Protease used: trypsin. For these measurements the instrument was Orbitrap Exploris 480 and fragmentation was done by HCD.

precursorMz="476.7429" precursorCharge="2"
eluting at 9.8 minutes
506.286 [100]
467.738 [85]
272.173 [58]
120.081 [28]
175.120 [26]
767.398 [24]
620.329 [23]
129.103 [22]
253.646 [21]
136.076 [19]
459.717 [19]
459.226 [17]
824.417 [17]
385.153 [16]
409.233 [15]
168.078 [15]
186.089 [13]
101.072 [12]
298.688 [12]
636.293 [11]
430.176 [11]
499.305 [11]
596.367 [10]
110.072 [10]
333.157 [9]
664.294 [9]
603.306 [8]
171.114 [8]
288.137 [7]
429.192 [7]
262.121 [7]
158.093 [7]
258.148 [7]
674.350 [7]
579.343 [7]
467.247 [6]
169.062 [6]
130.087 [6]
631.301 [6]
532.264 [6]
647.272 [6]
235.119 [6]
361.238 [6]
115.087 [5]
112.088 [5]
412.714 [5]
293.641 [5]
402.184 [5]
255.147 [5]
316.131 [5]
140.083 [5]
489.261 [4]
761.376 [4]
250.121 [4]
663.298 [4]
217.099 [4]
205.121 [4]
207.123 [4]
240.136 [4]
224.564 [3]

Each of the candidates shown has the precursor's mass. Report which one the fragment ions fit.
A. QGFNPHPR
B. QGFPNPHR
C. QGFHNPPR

Selected: A, QGFNPHPR.

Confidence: 0.99
Matched peaks: 101.072 [a_1]; 110.072 [Imm-H]; 112.088 [Imm-R-NH3]; 120.081 [Imm-F]; 158.093 [a_2]; 168.078 [b_2-H2O]; 169.062 [b_2-NH3]; 175.120 [y_1]; 186.089 [b_2]; 207.123 [int(PH-CO)]; 235.119 [int(PH)]; 253.646 [y_4++]; 255.147 [y_2-NH3]; 262.121 [int(FN)]; 272.173 [y_2]; 316.131 [b_3-NH3]; 333.157 [b_3]; 409.233 [y_3]; 412.714 [y_7++]; 429.192 [b_4-H2O]; 430.176 [b_4-NH3]; 467.738 [p-H2O++]; 489.261 [y_4-NH3]; 506.286 [y_4]; 603.306 [y_5-NH3]; 620.329 [y_5]; 663.298 [b_6-H2O]; 767.398 [y_6]; 824.417 [y_7]